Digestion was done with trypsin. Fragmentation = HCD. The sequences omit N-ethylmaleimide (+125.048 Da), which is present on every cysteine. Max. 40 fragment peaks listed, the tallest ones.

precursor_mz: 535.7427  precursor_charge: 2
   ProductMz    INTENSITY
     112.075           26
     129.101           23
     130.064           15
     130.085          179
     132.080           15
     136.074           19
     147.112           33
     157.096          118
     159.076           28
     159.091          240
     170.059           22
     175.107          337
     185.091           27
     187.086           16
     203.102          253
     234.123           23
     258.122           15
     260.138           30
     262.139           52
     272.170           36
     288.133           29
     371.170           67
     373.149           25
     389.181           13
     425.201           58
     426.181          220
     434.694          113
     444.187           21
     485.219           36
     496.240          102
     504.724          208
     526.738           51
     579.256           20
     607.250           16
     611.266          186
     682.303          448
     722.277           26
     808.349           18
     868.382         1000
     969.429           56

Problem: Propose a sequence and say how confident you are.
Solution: TTWADAYDK
Certainty: very strong, 99%
Other contenders: -

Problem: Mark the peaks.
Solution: 129.101 = y1-18, 130.085 = y1-17, 136.074 = immonium Y, 147.112 = y1, 159.091 = immonium W, 175.107 = a2, 185.091 = b2-18, 203.102 = b2, 258.122 = internal-WA, 260.138 = internal-TW-28, 262.139 = y2, 288.133 = internal-TW, 371.170 = b3-18, 373.149 = internal-WAD, 389.181 = b3, 425.201 = y3, 426.181 = y7-17^2+, 434.694 = y7^2+, 444.187 = internal-WADA, 485.219 = y8^2+, 496.240 = y4, 526.738 = prec-18^2+, 611.266 = y5, 682.303 = y6, 868.382 = y7, 969.429 = y8

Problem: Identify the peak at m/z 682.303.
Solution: Ion: y6. m/z: 682.303. Corresponds to the last 6 residues (ADAYDK), charge 1+.

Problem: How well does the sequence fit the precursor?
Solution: The calculated value is m/z 535.7431, and the resulting error is -0.7 ppm.

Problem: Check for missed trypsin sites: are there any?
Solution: Zero.